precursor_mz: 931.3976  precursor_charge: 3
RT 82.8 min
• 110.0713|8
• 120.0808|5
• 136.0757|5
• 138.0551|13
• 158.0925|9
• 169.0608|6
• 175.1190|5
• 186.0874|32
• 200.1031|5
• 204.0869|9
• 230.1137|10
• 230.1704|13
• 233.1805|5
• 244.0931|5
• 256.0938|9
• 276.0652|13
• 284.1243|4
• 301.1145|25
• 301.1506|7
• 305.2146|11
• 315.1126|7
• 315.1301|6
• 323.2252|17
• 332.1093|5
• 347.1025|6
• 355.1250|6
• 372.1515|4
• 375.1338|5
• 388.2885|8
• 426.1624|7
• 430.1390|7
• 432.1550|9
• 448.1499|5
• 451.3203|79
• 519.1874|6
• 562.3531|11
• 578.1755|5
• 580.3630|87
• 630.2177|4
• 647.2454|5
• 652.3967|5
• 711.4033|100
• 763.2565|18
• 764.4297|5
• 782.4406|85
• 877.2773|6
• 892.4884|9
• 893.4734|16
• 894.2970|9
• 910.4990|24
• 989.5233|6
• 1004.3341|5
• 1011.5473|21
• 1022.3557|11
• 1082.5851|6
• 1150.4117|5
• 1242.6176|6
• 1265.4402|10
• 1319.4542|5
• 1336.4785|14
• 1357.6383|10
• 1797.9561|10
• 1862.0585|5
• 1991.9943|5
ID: NADMSEDMQQDAVDC[Carbamidomethyl]ATQAMEK[TMTpro]
Certainty: 99%
Chemical formula: C103[13C]7H179N29[15N]2O45S4 | Matched intensity: 80% | Cleavages seen: 19 of 21 | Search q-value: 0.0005 | Organism: Rattus norvegicus | Order taken from the database: N1-A2, E6-D7
Identified fragments: 451.3203: y1 | 580.3630: y2 | 711.4033: y3 | 782.4406: y4 | 910.4990: y5 | 1011.5473: y6 | 1082.5851: y7 | 1242.6176: y8 | 1357.6383: y9 | 186.0874: b2 | 301.1145: b3 | 432.1550: b4 | 519.1874: b5 | 763.2565: b7 | 894.2970: b8 | 1022.3557: b9 | 1150.4117: b10 | 1265.4402: b11 | 1336.4785: b12 | 562.3531: y2-H2O | 764.4297: y4-H2O | 892.4884: y5-H2O | 893.4734: y5-NH3 | 169.0608: b2-NH3 | 630.2177: b6-H2O | 877.2773: b8-NH3 | 1319.4542: b12-NH3 | 158.0925: a2 | 200.1031: int. QA | 230.1137: int. TQ | 244.0931: int. QD | 276.0652: int. DC[Carbamidomethyl] | 301.1506: int. ATQ | 315.1301: int. QDA | 332.1093: int. SED | 347.1025: int. DC[Carbamidomethyl]A | 372.1515: int. QQD | 375.1338: int. DMQ | 448.1499: int. DC[Carbamidomethyl]AT | 305.2146: whole tag

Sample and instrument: Taxonomy: Rattus norvegicus. Sample conditions: material: hippocampus; time: young adult (8 weeks old at start); tmt mix: ethanol gavage and water gavage rats; fraction: 1. Proteins were subjected to digestion with trypsin. These spectra were measured on Q Exactive HF.